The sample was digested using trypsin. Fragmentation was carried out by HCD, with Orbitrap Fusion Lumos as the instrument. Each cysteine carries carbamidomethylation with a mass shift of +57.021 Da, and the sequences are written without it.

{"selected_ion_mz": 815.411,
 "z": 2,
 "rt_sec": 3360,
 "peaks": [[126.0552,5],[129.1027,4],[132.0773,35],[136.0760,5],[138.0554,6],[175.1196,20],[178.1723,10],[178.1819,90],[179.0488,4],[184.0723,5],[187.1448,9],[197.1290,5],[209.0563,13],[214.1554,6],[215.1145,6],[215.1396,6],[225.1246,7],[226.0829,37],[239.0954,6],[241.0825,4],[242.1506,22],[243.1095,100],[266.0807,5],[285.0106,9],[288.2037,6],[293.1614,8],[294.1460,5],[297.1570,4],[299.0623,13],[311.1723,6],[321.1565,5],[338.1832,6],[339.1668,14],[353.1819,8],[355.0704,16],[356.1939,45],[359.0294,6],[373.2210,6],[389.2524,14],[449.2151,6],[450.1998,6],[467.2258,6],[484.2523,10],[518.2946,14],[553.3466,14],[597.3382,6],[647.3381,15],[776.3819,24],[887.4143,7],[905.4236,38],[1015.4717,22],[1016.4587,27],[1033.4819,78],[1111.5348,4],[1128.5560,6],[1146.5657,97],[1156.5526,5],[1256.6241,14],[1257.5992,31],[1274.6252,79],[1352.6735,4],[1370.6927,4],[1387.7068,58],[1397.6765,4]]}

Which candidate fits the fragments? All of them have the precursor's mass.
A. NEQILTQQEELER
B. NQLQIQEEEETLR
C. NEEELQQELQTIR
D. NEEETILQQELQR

B
Matching the b and y ions to the spectrum gives 1 for A, 15 for B, 3 for C and 1 for D.

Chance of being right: 99%
Annotated peaks: 175.1196: y1, 187.1448: int. TL-CO, 197.1290: int. TL-H2O, 214.1554: int. QL-CO, 215.1145: a2, 215.1396: int. TL, 226.0829: b2-NH3, 242.1506: int. QL, 243.1095: b2, 288.2037: y2, 338.1832: b3-H2O, 339.1668: b3-NH3, 356.1939: b3, 389.2524: y3, 467.2258: b4-NH3, 484.2523: b4, 518.2946: y4, 597.3382: b5, 647.3381: y5, 776.3819: y6, 887.4143: y7-H2O, 905.4236: y7, 1015.4717: y8-H2O, 1016.4587: y8-NH3, 1033.4819: y8, 1128.5560: y9-H2O, 1146.5657: y9, 1256.6241: y10-H2O, 1257.5992: y10-NH3, 1274.6252: y10, 1370.6927: y11-NH3, 1387.7068: y11